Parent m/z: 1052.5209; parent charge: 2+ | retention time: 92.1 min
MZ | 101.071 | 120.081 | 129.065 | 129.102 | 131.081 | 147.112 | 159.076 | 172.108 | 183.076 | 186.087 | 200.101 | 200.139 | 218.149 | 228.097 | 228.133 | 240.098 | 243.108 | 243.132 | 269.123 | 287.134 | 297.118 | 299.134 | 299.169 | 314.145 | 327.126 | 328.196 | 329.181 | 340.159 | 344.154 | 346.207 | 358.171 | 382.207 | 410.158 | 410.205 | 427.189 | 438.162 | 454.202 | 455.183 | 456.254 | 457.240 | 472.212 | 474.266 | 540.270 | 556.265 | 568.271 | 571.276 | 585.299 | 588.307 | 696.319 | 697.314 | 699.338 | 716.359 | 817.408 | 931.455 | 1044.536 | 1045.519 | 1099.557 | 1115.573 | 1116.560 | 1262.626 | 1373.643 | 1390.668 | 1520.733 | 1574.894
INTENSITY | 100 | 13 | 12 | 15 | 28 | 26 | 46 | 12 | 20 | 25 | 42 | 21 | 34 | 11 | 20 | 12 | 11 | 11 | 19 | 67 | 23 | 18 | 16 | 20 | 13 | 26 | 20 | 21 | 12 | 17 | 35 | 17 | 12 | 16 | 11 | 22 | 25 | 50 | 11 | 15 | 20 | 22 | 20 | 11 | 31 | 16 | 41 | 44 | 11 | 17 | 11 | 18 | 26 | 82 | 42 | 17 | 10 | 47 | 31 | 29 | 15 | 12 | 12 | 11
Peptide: SAQANLEQFALNTQNQQAK
Reliability: 0.99
Other candidates: none close
Modifications: none
Calculated mass: 2103.0345 Da
Error: -3.4 ppm
Explained intensity: 76%
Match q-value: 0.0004
Order not fixed by the main ion series: S1-A2, E7-F9
Explained peaks:
101.071 → imm. Q
120.081 → imm. F
129.102 → y1-H2O
131.081 → a2
147.112 → y1
159.076 → b2
172.108 → internal AQ-CO
186.087 → internal AN
200.101 → internal AQ
200.139 → y2-H2O
218.149 → y2
228.133 → internal NL
243.108 → internal QN
243.132 → internal LE
269.123 → b3-H2O
287.134 → b3
299.169 → internal ANL
314.145 → internal QAN
328.196 → y3-H2O
329.181 → y3-NH3
340.159 → b4-H2O
344.154 → internal NTQ
346.207 → y3
358.171 → b4
454.202 → b5-H2O
455.183 → b5-NH3
456.254 → y4-H2O
457.240 → y4-NH3
472.212 → b5
474.266 → y4
568.271 → b6-NH3
571.276 → y5-NH3
585.299 → b6
588.307 → y5
697.314 → b7-NH3
699.338 → y6-NH3
716.359 → y6
817.408 → y7
931.455 → y8
1044.536 → y9
1115.573 → y10

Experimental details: The protease used was trypsin. Spectra were acquired by HCD fragmentation; the instrument was Q Exactive.